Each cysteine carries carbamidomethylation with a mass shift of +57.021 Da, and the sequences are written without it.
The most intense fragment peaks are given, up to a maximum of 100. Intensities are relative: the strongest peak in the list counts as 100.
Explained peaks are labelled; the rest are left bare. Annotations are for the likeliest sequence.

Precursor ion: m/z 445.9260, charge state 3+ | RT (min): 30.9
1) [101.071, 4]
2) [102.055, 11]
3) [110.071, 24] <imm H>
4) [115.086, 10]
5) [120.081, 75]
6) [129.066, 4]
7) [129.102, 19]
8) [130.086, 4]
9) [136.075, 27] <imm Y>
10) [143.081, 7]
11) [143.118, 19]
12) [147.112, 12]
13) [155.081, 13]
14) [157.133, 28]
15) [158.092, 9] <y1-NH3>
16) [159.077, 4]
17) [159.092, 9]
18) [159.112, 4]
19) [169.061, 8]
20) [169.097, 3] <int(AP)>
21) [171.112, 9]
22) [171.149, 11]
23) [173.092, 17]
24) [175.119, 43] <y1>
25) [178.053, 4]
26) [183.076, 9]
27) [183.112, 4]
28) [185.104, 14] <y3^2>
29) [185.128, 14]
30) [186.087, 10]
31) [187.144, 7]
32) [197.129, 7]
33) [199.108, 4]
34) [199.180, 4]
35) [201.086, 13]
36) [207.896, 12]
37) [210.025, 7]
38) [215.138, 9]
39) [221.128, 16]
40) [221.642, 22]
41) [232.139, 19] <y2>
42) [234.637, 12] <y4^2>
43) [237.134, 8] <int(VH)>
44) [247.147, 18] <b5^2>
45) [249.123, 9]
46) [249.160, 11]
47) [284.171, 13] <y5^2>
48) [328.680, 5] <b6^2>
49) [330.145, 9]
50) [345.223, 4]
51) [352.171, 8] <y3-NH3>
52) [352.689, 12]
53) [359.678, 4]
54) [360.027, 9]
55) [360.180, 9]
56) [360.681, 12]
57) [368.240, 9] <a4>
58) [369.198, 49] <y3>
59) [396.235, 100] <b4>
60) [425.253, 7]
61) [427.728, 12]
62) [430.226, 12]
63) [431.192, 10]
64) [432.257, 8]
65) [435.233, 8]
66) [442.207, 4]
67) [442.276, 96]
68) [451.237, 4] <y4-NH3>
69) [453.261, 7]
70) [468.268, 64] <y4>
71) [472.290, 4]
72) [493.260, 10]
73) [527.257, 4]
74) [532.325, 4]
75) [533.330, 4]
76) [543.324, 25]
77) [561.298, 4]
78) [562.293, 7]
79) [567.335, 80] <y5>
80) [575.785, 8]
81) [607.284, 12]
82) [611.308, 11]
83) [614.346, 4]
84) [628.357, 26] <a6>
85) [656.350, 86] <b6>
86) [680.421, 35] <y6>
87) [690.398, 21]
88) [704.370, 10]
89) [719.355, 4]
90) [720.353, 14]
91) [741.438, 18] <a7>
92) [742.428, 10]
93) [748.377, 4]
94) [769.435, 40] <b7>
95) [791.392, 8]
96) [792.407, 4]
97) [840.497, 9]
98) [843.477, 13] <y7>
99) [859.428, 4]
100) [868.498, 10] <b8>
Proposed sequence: RAPAPYLVVHGR
ID confidence: 0.99
Modified residues: none | Calculated monoisotopic mass: 1334.7571 Da | Mass error: -0.7 ppm | Cleavages seen: 8 of 11 | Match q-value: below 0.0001 | From protein: Precorrin-8X methylmutase (RAM_36235, A0A9R0UCF4) | Observed mass: 1334.756 Da

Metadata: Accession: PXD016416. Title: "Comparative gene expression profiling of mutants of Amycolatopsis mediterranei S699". Species: Amycolatopsis mediterranei S699. Conditions of this sample: material: cells. Peptides were generated by digestion with trypsin. What were the spectra measured on? Q Exactive.